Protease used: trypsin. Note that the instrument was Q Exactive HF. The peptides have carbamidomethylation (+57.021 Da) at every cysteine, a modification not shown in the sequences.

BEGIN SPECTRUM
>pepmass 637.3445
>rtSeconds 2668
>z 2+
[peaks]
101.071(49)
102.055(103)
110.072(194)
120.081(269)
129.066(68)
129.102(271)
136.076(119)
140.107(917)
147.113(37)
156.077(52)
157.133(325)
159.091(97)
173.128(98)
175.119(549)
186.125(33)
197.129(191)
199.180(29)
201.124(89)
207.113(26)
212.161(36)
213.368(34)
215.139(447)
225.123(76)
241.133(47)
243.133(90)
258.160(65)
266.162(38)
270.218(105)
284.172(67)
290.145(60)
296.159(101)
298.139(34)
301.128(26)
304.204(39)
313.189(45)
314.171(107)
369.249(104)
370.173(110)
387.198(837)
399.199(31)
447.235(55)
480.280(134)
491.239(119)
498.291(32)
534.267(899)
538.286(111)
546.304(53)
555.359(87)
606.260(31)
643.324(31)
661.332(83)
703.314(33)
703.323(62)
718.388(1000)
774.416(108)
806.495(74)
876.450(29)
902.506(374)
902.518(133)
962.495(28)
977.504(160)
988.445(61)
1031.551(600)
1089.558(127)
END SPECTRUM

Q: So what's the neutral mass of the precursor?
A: It is 1272.674 Da, since (m/z − 1.00728) × 2 gives that value.

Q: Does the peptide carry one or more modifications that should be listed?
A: Yes. To be listed: propionylation on K4 and propionylation on K5.

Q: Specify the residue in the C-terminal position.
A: That is arginine (R).

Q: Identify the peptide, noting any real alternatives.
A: ELEK(prop)K(prop)FPDR
Reliability: good

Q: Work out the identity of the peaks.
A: 175.119 is y(1); 290.145 is y(2); 387.198 is y(3); 534.267 is y(4); 718.388 is y(5); 902.506 is y(6); 1031.551 is y(7); 243.133 is b(2); 370.173 is y(3)-NH3; 225.123 is b(2)-H2O; 538.286 is b(4)-H2O; 102.055 is a(1); 215.139 is a(2); 296.159 is internal EK(prop)-H2O; 314.171 is internal EK(prop); 369.249 is internal K(prop)K(prop); 480.280 is internal EK(prop)K(prop)-H2O; 498.291 is internal EK(prop)K(prop); 120.081 is immonium F

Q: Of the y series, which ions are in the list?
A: y1, y2, y3, y4, y5, y6 and y7.

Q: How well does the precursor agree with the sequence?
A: Using the theoretical m/z of 637.3430, one obtains an error of +2.4 ppm.